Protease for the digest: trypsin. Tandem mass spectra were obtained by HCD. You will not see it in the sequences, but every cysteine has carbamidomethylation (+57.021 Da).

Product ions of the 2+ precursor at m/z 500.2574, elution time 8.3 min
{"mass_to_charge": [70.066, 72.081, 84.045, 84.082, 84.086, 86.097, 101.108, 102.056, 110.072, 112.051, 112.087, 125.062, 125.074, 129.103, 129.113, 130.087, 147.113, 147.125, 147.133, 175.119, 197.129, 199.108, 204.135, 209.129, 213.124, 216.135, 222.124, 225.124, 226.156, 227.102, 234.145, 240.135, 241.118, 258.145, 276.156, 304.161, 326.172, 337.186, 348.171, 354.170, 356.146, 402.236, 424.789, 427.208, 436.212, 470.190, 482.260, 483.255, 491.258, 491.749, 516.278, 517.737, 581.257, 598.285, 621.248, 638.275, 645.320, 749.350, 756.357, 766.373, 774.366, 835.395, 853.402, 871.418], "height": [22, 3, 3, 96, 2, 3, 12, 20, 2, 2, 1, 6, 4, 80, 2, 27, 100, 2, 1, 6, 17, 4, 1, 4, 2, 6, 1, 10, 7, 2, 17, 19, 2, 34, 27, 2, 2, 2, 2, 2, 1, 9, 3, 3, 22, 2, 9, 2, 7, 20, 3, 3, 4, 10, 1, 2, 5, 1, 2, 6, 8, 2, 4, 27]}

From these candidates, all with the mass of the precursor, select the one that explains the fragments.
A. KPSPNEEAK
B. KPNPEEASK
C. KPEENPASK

The answer is KPEENPASK, option C.

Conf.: 99%
Identified fragments: [(70.066, "imm(P)"), (84.045, "imm(E-H2O)"), (84.082, "imm(K-NH3)"), (101.108, "a1"), (102.056, "imm(E)"), (129.103, "y1-H2O"), (130.087, "y1-NH3"), (147.113, "y1"), (199.108, "PE-CO internal"), (209.129, "b2-NH3"), (216.135, "y2-H2O"), (226.156, "b2"), (227.102, "PE internal"), (234.145, "y2"), (337.186, "b3-H2O"), (348.171, "b6²⁺"), (356.146, "PEE internal"), (402.236, "y4"), (427.208, "b8²⁺"), (436.212, "y8²⁺"), (470.190, "PEEN internal"), (491.258, "precursor-H2O²⁺"), (491.749, "precursor-NH3²⁺"), (516.278, "y5"), (581.257, "b5-NH3"), (598.285, "b5"), (638.275, "PEENPA internal"), (645.320, "y6"), (749.350, "b7-NH3"), (756.357, "y7-H2O"), (766.373, "b7"), (774.366, "y7"), (835.395, "b8-H2O"), (853.402, "b8"), (871.418, "y8")]